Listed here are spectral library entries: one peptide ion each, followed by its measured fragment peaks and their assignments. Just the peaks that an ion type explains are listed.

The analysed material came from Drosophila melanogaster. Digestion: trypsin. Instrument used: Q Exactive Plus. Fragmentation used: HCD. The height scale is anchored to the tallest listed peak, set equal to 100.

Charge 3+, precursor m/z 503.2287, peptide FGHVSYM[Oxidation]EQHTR
110.072 100 H immonium
120.081 56 F immonium
136.076 41 Y immonium
175.119 61 y1
262.140 14 y4-H2O 2+
262.632 18 y4-NH3 2+
276.167 28 y2
342.156 44 b3
413.225 39 y3
435.200 57 y10 3+
441.226 15 b4
454.208 15 y11 3+
481.898 61 prec-CH4SO 3+
497.228 16 prec-H2O 3+
534.232 33 y8 2+
541.288 21 y4
583.767 31 y9 2+
670.328 20 y5
753.360 12 y6-CH4SO
799.347 12 y6-H2O
Match confidence: firm, 99%

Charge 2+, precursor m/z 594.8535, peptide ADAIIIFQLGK
84.045 11 Q-NH3 immonium
84.081 11 K-NH3 immonium
86.097 100 L/I immonium
101.072 6 Q immonium
120.081 23 F immonium
129.103 17 y1-H2O
130.087 8 y1-NH3
147.113 9 y1
157.134 10 internal AI-CO
159.077 4 a2
185.129 5 internal AI
187.071 11 b2
199.181 8 internal II-CO
204.135 5 y2
227.175 7 internal II
233.165 8 internal IF-CO
258.109 34 b3
261.160 5 internal IF
276.135 4 internal FQ
300.155 3 internal DAI
317.218 8 y3
343.198 8 a4
371.192 11 b4
389.218 5 internal IFQ
445.277 3 y4
502.302 4 internal IIFQ
592.347 12 y5
705.430 18 y6
818.514 26 y7
931.597 3 y8
Match confidence: firm, 99%

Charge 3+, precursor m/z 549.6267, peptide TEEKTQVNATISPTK
129.102 100 y1-H2O
130.086 26 y1-NH3
147.113 36 y1
203.103 81 a2
213.086 10 b2-H2O
231.098 45 b2
248.160 21 y2
345.214 46 y3
359.175 12 b6 2+
432.245 68 y4
545.329 30 y5
571.278 11 b5-H2O
644.366 21 y12 2+
646.378 42 y6
699.883 25 y13-H2O 2+
708.889 17 y13 2+
717.413 29 y7
831.456 23 y8
Match confidence: firm, 99%

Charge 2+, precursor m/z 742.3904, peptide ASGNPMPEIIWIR
159.077 14 b2
175.119 39 y1
330.141 16 b4
410.167 13 b5-NH3
463.777 19 y7 2+
541.208 11 b6-NH3
558.234 10 b6
587.367 9 y4
926.547 100 y7
1057.584 10 y8
1154.638 57 y9
Match confidence: firm, 99%

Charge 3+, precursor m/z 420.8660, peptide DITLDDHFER
88.040 7 a1
102.055 6 E immonium
110.072 21 H immonium
120.081 33 F immonium
175.119 23 y1
187.144 50 internal IT-CO
197.129 7 internal IT-H2O
201.124 100 a2
215.139 14 internal IT
229.118 10 b2
294.648 6 y4 2+
304.162 6 y2
352.161 6 y5 2+
409.675 18 y6 2+
451.229 12 y3
466.217 16 y7 2+
516.741 31 y8 2+
588.289 13 y4
703.317 11 y5
818.342 30 y6
Match confidence: firm, 99%